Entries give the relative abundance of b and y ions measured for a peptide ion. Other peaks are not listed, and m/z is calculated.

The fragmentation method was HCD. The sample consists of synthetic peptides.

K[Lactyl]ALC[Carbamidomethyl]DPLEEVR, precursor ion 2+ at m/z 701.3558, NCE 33
175.119 100 y1
272.160 16 b2
274.187 35 y2
385.245 11 b3
532.273 8 y4
645.357 7 y5
742.409 31 y6
857.436 8 y7

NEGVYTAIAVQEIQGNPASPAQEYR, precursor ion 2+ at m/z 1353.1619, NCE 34
175.119 41 y1
244.093 48 b2
301.114 54 b3
338.182 39 y2
400.183 22 b4
735.331 17 b7
763.373 100 y6
850.405 37 y7
1018.495 85 y9
1132.538 17 y10
1189.560 39 y11
1317.618 26 y12
1687.803 19 y15

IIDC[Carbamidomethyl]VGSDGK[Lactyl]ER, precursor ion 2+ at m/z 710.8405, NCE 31
175.119 15 y1
227.175 27 b2
304.162 3 y2
342.202 19 b3
410.693 3 y7²⁺
504.278 1 y3
561.299 21 y4
623.785 2 b11²⁺
658.323 1 b6
676.326 8 y5
763.358 11 y6
820.380 100 y7
860.382 1 b8
919.448 25 y8
1194.505 2 y10

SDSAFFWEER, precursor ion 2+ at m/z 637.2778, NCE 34
175.119 100 y1
203.066 30 b2
290.098 16 b3
304.162 22 y2
619.283 41 y4
766.352 59 y5
913.420 35 y6
984.457 15 y7
1071.489 15 y8

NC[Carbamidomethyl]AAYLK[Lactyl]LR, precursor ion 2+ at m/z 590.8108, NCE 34
175.119 15 y1
288.203 9 y2
382.737 1 y5²⁺
488.319 22 y3
601.403 39 y4
764.466 62 y5
835.504 86 y6
906.541 100 y7

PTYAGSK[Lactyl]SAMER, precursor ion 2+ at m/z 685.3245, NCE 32
175.119 31 y1
199.108 90 b2
304.162 7 y2
362.171 22 b3
389.193 22 b7²⁺
433.208 17 b4
435.202 8 y3
469.224 6 y8²⁺
506.239 18 y4
577.262 13 b6
777.378 10 b7
793.387 18 y6
880.419 23 y7
937.441 100 y8
1008.478 76 y9
1171.541 73 y10
1272.589 14 y11

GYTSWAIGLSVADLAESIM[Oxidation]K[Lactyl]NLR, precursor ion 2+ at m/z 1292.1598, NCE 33
175.119 100 y1
221.092 26 b2
288.203 41 y2
322.140 53 b3
402.246 42 y3
602.362 33 y4
666.288 32 b6
749.397 33 y5
949.514 44 y7
1078.556 35 y8
1149.593 50 y9
1262.677 42 y10
1377.704 28 y11
1434.726 26 b14
1448.741 69 y12
1547.810 58 y13
1634.806 51 b16
1634.842 51 y14
1804.947 29 y16